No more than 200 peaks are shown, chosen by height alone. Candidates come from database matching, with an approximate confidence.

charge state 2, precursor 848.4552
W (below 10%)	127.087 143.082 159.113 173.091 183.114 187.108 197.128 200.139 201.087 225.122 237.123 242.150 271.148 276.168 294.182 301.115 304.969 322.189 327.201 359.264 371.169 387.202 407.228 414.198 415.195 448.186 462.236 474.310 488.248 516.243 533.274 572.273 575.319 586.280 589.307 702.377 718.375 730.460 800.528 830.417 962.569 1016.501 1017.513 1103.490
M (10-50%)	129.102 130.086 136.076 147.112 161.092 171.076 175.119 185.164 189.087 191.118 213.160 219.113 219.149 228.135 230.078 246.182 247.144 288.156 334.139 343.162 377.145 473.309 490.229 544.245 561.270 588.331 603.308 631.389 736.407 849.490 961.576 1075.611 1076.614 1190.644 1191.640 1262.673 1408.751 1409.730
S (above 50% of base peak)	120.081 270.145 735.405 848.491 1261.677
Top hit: TSVFADNLIFDNLVK - 99%
Modifications: none | Formula: C78H122N18O24 | Monoisotopic mass: 1694.8879 Da | Matched intensity: 76% | Backbone bonds with an ion: 12 of 14 | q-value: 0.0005 | Protein match: VWFD domain-containing protein (DPMN_056666, A0A9D4HTT9) | Protein positions: 848-862 | Species: Dreissena polymorpha | Measured neutral mass: 1694.896 Da | Residues whose order the peaks leave open: T1-S2
Peak assignments: y1 147.112, y2 246.182, y3 359.264, y4 473.309, y5 588.331, y6 735.405, y8 961.576, y9 1075.611, y10 1190.644, y11 1261.677, y12 1408.751, b2 189.087, b3 288.156, y1-H2O 129.102, y1-NH3 130.086, y6-NH3 718.375, b2-H2O 171.076, b3-H2O 270.145, b5-H2O 488.248, a2 161.092, int(SV-CO) 159.113, int(LV-CO) 185.164, int(SV) 187.108, int(FA-CO) 191.118, int(NL-CO) 200.139, int(LV) 213.160, int(FA) 219.113, int(VF-CO) 219.149, int(NL) 228.135, int(DN) 230.078, int(VF) 247.144, int(ADN) 301.115, int(NLV) 327.201, int(FAD) 334.139, int(DNL) 343.162, int(FDN) 377.145, int(ADNL) 414.198, int(FADN) 448.186, int(IFDN) 490.229, imm(F) 120.081, b3-H2O isotope 271.148, y4 isotope 474.310, y6 isotope 736.407, y9 isotope 1076.614, y10 isotope 1191.640, y11 isotope 1262.673

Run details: organism=Dreissena polymorpha. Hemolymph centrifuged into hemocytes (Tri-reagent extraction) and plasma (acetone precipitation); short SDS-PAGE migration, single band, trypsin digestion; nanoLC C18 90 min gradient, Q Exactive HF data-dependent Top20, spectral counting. Proteins were digested with trypsin. Which instrument? Q Exactive HF.